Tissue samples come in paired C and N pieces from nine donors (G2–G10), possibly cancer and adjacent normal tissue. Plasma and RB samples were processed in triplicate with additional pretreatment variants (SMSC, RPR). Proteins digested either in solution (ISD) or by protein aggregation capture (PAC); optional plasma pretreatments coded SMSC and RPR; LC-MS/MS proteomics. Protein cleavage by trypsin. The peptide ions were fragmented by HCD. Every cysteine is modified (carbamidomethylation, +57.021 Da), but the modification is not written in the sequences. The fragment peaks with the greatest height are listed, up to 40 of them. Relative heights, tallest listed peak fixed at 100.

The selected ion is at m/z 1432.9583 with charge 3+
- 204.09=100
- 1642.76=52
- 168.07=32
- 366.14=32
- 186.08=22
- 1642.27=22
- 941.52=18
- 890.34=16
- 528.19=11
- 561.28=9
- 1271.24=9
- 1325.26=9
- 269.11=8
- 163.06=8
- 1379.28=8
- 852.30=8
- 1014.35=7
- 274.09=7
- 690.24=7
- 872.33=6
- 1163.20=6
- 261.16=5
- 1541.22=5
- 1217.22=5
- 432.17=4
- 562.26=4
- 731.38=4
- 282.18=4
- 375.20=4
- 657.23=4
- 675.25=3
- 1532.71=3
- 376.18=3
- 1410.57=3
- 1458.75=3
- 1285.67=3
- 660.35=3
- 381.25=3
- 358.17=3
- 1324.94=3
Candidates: no confident match
Observed mass: 4295.853 Da